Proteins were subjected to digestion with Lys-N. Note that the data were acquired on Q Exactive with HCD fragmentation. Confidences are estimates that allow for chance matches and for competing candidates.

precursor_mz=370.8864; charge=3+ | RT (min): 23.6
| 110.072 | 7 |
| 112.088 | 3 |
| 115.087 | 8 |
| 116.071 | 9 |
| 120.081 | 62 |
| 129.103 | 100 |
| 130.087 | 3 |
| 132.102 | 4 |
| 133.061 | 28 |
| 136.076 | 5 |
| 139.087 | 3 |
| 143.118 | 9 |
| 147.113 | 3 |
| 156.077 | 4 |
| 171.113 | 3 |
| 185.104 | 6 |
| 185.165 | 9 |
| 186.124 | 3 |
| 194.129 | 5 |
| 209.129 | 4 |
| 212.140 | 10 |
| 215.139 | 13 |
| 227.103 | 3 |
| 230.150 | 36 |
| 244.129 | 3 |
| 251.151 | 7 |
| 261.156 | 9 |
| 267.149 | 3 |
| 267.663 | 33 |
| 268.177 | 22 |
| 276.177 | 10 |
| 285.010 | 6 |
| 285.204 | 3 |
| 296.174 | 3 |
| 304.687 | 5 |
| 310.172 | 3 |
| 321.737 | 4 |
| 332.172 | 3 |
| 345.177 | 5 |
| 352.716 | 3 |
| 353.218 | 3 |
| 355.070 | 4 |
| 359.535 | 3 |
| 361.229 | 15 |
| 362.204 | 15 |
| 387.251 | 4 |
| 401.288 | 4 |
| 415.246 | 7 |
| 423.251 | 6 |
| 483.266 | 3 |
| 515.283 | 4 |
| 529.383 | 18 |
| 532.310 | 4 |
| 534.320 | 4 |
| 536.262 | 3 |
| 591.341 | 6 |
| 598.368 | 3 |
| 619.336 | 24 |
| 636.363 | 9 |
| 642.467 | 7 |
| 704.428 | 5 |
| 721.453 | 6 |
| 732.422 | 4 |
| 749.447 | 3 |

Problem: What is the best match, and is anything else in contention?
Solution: KRFFGITKN (secure)

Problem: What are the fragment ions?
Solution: imm. R-NH3 112.088, imm. F 120.081, y1 133.061, y2-NH3 244.129, y2 261.156, b2-NH3 268.177, b2 285.204, b5-NH3++ 310.172, y3-NH3 345.177, y3 362.204, b3-NH3 415.246, y8-NH3++ 483.266, y5-NH3 515.283, y5 532.310, b5-NH3 619.336, b5 636.363, a6 721.453, b6-NH3 732.422, b6 749.447